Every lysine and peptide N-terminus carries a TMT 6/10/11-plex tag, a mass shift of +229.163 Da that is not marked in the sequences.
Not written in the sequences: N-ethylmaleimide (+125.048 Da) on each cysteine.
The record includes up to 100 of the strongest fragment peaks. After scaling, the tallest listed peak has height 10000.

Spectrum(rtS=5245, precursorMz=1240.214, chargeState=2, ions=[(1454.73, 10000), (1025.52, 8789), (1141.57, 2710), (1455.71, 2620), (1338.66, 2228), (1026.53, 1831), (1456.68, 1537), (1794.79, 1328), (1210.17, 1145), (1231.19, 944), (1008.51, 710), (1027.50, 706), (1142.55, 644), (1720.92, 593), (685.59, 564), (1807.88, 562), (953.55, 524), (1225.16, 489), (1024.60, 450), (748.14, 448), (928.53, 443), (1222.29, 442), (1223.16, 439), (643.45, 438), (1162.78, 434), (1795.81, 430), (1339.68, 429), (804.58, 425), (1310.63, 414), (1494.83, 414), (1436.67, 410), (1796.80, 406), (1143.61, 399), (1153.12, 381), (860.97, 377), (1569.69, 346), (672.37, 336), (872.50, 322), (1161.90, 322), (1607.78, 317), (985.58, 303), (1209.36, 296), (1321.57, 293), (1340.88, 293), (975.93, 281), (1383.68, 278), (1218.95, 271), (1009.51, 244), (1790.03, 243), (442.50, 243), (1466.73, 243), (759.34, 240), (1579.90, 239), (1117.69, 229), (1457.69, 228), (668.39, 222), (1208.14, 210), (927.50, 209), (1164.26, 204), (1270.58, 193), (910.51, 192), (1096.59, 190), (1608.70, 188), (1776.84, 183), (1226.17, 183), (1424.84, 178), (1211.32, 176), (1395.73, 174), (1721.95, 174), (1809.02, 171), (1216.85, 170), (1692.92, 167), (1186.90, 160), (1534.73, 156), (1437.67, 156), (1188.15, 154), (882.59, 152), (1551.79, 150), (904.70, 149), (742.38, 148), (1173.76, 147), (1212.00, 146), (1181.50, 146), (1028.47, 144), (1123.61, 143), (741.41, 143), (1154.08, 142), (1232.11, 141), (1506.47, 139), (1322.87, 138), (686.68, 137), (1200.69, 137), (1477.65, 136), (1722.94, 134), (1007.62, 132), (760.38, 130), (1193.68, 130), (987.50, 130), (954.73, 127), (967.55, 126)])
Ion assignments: 672.37 y(6), 759.34 y(7), 872.50 y(8), 985.58 y(9), 1141.57 y(11), 1383.68 y(13), 1454.73 y(14), 1569.69 y(15), 1794.79 y(17), 975.93 y(18)^2, 1025.52 b(7), 1338.66 b(10), 1395.73 b(11), 1494.83 b(12), 1607.78 b(13), 1720.92 b(14), 1807.88 b(15), 1436.67 y(14)-H2O, 668.39 b(4)-NH3, 1008.51 b(7)-NH3, 1321.57 b(10)-NH3, 1790.03 b(15)-H2O, 1466.73 a(12), 1579.90 a(13), 1231.19 prec-H2O^2, 760.38 y(7) 13C, 1009.51 b(7)-NH3 13C, 1026.53 b(7) 13C, 1142.55 y(11) 13C, 1339.68 b(10) 13C, 1455.71 y(14) 13C, 1608.70 b(13) 13C, 1721.95 b(14) 13C, 1795.81 y(17) 13C, 1809.02 b(15) 13C
Putative peptide: LVSRPQDALEGVILSPSLEAR, probability 0.99
PTMs: only the fixed ones
Formula: C106[13C]4H188N29[15N]O34
Explained intensity: 68%
Bonds covered: 11 of 20
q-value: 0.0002
Observed mass: 2478.413 Da

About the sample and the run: Material from Mus musculus was analysed. Cleavage enzyme: trypsin. Instrument: LTQ Orbitrap Velos; fragmentation: CID. Expect fragment mass errors of up to 0.5 m/z.